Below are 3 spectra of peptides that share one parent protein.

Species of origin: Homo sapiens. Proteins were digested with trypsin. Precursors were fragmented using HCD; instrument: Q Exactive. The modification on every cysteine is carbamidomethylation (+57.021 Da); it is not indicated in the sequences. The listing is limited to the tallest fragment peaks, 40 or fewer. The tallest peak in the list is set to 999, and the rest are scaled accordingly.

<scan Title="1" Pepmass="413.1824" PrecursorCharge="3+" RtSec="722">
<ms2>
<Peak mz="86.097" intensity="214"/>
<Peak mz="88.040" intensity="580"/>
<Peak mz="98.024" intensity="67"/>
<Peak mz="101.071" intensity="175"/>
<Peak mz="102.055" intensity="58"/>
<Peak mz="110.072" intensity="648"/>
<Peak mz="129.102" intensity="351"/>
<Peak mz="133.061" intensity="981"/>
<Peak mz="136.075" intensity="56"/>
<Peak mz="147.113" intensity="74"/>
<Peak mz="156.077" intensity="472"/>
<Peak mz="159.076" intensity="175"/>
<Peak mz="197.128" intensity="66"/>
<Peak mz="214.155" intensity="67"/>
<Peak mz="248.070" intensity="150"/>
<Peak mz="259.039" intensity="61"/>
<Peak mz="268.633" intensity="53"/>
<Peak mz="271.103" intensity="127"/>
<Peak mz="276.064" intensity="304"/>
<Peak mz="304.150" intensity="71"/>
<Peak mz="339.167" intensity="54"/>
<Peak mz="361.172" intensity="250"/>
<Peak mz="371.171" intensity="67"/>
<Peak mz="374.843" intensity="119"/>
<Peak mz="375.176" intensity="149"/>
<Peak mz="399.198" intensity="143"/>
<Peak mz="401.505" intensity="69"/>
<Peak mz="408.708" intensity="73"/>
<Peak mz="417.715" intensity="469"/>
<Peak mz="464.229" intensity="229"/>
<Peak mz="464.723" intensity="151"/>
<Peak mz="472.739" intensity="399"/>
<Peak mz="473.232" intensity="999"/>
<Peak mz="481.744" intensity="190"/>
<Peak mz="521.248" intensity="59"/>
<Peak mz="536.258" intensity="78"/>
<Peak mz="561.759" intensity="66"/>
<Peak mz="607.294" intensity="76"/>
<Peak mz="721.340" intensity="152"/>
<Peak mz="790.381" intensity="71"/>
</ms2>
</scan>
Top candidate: DCQLNAHKDH [0.99]
Marked peaks:
156.08: y1
271.10: y2
399.20: y3
536.26: y4
268.63: y4++
607.29: y5
304.15: y5++
721.34: y6
361.17: y6++
417.72: y7++
481.74: y8++
561.76: y9++
374.84: y9+++
276.06: b2
408.71: y7-H2O++
472.74: y8-H2O++
473.23: y8-NH3++
88.04: a1
248.07: a2
86.10: Imm-L/I
101.07: Imm-Q
110.07: Imm-H
375.18: y9+++ isotope

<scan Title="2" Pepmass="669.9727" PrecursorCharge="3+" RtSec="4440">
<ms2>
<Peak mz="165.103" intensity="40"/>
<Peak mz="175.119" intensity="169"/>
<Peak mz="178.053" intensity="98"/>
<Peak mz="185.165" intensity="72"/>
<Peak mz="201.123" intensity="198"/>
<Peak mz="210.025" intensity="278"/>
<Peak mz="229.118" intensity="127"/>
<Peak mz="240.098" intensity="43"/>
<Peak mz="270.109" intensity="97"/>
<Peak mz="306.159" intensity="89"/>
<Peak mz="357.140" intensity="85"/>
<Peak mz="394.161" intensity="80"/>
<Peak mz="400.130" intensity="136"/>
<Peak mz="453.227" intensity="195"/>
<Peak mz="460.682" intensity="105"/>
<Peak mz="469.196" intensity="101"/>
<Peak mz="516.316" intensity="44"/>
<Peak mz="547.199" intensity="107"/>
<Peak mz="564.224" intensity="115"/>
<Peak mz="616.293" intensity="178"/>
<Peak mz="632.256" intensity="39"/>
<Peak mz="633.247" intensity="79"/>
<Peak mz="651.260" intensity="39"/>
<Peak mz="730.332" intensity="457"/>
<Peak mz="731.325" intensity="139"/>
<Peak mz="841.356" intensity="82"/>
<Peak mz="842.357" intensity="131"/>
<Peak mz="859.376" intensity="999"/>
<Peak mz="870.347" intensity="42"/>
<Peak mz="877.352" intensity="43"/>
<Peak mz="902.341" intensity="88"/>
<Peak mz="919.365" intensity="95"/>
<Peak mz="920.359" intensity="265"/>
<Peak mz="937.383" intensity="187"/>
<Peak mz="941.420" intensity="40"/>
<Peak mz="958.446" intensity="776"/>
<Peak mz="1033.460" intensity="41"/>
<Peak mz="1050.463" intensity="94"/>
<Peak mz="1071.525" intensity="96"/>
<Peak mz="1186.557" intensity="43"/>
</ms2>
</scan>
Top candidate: QQCFSK(+43.01)DIVENYFMR [0.90]
Marked peaks:
175.12: y1
306.16: y2
453.23: y3
616.29: y4
730.33: y5
859.38: y6
958.45: y7
1071.53: y8
1186.56: y9
564.22: b4
651.26: b5
937.38: b7
469.20: b7++
1050.46: b8
841.36: y6-H2O
842.36: y6-NH3
941.42: y7-NH3
240.10: b2-NH3
400.13: b3-NH3
547.20: b4-NH3
633.25: b5-H2O
919.37: b7-H2O
920.36: b7-NH3
460.68: b7-NH3++
201.12: DI-CO internal
229.12: DI internal

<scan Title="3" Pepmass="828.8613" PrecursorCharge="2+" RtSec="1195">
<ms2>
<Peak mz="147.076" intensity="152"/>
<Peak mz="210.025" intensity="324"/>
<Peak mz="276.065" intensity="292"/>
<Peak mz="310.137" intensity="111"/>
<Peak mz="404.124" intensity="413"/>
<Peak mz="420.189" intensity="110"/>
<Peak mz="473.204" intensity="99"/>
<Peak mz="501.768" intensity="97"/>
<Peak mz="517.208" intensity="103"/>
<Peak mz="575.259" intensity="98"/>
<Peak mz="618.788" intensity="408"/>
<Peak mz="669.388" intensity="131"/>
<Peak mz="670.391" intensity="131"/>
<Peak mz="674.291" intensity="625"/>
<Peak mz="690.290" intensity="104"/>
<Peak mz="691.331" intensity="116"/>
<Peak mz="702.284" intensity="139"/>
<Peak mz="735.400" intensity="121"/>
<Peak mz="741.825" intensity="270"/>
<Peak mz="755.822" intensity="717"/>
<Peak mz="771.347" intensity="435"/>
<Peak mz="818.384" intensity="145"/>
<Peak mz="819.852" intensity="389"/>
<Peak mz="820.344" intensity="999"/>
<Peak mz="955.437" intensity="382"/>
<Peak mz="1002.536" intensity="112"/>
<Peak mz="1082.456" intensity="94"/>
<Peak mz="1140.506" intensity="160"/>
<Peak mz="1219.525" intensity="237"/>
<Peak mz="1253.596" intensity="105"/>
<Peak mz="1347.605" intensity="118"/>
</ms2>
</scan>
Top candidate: DCQLNAHKDHQYQ [0.99]
Marked peaks:
147.08: y1
310.14: y2
575.26: y4
690.29: y5
818.38: y6
955.44: y7
1140.51: y9
1253.60: y10
691.33: y11++
771.35: y12++
276.07: b2
404.12: b3
517.21: b4
702.28: b6
1082.46: b9
1219.53: b10
1347.61: b11
674.29: b11++
755.82: b12++
420.19: y3-H2O
618.79: y10-NH3++
819.85: precursor-H2O++
820.34: precursor-NH3++

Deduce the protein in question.
Transcription intermediary factor 1-beta (TRIM28, Q13263).

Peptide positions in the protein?
QQCFSKDIVENYFMR (122-136), DCQLNAHKDH (231-240), DCQLNAHKDHQYQ (231-243).

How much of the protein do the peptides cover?
Covered residues: 28/835 (3%).